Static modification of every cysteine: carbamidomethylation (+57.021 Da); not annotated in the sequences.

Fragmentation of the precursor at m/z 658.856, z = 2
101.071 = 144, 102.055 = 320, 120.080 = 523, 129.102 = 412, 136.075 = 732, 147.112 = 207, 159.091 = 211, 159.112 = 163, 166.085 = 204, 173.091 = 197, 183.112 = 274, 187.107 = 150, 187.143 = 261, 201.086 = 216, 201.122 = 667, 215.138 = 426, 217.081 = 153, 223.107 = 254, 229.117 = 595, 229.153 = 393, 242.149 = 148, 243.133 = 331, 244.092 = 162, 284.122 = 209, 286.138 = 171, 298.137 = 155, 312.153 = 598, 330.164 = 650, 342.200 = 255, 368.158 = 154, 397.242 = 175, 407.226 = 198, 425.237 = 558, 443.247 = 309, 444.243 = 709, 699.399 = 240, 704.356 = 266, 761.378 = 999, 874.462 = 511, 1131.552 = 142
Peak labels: y1 +K at 147.112, y4 +PEA at 444.243, y6 +PY at 704.356, y7 +G at 761.378, y8 +I at 874.462, b2 +ID at 229.117, b3 +T at 330.164, b4 +L at 443.247, y1-H2O at 129.102, b3-H2O at 312.153, b4-H2O at 425.237, a2 at 201.122, int EA-CO at 173.091, int TL-CO at 187.143, int EA at 201.086, int TL at 215.138, int DT at 217.081, int PEA at 298.137, Imm-E at 102.055, Imm-Y at 136.075
Peptide candidates:
- IDTLIGPYPEAK [confident]
Mods: none; Elemental formula: C61H97N13O19; Calculated mass: 1315.7024 Da; Cleavages seen: 7 of 11; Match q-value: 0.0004; From protein: Uncharacterized protein LOC116297910 (LOC116297910, A0A6P8I3Q6); Termini: one end was not made by the enzyme; Residues the ladder does not order: I1-D2, P7-Y8, P9-A11

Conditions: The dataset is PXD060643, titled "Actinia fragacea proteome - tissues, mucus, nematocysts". Sample: Actinia fragacea. Sample details: extract: SDT buffer protein extract, trypsin digest. Proteins were proteolysed with trypsin. The mass spectrometer used was Q Exactive HF, with HCD as the fragmentation method.